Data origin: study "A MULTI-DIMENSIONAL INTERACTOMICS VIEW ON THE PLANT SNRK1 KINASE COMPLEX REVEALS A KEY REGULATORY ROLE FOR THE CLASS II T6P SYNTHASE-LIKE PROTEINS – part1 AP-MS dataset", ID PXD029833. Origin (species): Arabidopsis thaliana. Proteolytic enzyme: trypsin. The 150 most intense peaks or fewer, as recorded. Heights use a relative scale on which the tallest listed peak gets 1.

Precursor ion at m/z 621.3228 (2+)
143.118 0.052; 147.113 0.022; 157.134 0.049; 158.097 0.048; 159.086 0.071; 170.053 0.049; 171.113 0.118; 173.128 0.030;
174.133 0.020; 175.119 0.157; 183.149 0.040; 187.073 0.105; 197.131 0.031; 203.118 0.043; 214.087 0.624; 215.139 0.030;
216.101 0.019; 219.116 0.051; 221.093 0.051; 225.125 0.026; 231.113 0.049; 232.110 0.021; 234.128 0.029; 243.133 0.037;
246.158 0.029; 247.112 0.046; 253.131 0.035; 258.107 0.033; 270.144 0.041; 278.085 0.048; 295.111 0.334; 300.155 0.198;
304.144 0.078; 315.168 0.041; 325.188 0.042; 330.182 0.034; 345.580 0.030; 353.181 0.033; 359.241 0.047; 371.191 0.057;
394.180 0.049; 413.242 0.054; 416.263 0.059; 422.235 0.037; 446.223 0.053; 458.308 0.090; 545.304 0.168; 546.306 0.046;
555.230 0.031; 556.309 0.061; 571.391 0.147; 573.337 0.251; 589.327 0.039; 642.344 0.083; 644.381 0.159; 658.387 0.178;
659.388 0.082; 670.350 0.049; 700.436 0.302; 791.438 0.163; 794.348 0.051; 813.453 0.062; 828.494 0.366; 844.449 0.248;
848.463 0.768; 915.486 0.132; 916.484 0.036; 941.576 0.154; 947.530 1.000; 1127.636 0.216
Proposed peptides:
* FM(ox)VGFAPLTSR [0.99]
PTMs: oxidation on M2
Molecular formula: C57H88N14O15S
Calculated monoisotopic mass: 1240.6274 Da
Precursor error: +2.9 ppm
Intensity explained: 36%
Cleavages seen: 5 of 10
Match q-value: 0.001
Neutral mass: 1240.631 Da
Order not fixed by the main ion series: F1-M2, F5-A6, P7-S10
Assignments:
ion	m/z
y9	947.53
y8	848.46
b2	295.11
y5	573.34
y7	791.44
y1	175.12
y5-NH3	556.31
b3	394.18
b2-CH4SO	231.11
parent-CH4SO(2+)	589.33
b3-CH4SO	330.18